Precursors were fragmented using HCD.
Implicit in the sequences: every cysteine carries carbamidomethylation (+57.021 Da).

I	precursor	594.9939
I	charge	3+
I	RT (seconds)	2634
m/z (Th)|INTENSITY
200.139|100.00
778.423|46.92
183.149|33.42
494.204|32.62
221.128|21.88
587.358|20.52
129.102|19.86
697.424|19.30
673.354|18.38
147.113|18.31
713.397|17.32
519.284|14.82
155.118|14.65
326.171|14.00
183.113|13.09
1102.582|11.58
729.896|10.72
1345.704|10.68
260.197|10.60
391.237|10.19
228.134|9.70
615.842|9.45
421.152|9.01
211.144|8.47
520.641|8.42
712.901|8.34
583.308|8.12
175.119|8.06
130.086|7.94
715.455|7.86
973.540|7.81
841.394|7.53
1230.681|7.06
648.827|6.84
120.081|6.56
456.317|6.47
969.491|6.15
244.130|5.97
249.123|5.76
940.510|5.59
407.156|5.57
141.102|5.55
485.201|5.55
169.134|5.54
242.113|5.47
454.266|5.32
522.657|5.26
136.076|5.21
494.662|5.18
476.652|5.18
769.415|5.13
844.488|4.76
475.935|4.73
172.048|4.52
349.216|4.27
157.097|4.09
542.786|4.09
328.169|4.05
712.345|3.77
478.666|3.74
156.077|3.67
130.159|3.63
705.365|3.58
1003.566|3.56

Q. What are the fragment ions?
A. {"y1": 147.113, "y2": 260.197, "y3": 391.237, "y5": 587.358, "y6": 715.455, "y7": 844.488, "y8": 973.540, "y9": 1102.582, "y10": 1230.681, "y10++": 615.842, "y11": 1345.704, "y11++": 673.354, "y12++": 729.896, "y13++": 778.423, "y13+++": 519.284, "b2": 228.134, "y1-H2O": 129.102, "y1-NH3": 130.086, "y9-H2O++": 542.786, "y13-H2O++": 769.415, "a2": 200.139, "int. IP-CO": 183.149, "int. IP": 211.144, "int. DK": 244.130, "int. PID": 326.171, "int. PVM": 328.169, "int. PIDK": 454.266, "int. PIDKE": 583.308}

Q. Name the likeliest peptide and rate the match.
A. NIPIDKEEEKPVMLK
Match confidence: 99%